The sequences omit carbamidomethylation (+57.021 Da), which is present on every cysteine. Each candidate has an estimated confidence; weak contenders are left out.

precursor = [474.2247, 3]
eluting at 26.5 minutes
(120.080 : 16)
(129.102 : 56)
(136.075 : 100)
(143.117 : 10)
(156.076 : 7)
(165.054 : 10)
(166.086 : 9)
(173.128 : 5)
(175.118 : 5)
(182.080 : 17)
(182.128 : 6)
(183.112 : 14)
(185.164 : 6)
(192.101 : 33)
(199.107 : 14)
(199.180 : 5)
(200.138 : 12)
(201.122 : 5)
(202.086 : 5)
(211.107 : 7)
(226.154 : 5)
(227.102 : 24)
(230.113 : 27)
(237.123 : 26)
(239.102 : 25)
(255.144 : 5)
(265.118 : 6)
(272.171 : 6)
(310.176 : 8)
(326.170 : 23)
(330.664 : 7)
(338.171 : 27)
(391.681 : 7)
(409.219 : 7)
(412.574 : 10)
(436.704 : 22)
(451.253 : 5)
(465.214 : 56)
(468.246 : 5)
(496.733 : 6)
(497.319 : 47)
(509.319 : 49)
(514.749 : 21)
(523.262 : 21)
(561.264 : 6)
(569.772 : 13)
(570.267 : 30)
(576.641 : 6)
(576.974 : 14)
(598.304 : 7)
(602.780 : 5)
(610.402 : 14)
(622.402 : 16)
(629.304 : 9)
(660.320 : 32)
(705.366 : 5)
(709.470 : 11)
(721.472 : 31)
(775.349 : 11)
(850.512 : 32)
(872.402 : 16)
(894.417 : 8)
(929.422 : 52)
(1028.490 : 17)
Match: YTQVGPDHNRSF
Estimated probability: 0.99
Not ruled out: none in contention
PTMs: none | Calculated monoisotopic mass: 1419.6531 Da | Precursor error: -0.6 ppm | Intensity explained: 45% | Backbone bonds with an ion: 10 of 11 | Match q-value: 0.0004 | From protein: ATP-dependent RNA helicase A (DHX9, Q08211) | Taxon: Homo sapiens | Neutral mass: 1419.652 Da
Labelled peaks: 120.080: immonium F; 136.075: immonium Y; 166.086: y1; 230.113: int TQ; 237.123: a2; 265.118: b2; 330.664: y5++; 409.219: y3; 436.704: y7++; 465.214: y8++; 514.749: y9++; 523.262: y4; 569.772: y10-H2O++; 570.267: y10-NH3++; 629.304: y11++; 660.320: y5; 775.349: y6; 872.402: y7; 929.422: y8; 1028.490: y9

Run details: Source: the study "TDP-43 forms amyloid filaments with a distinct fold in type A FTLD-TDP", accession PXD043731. The analysed material came from Homo sapiens. Peptides were produced with chymotrypsin as the protease. Acquisition details: instrument Orbitrap Eclipse, fragmentation HCD.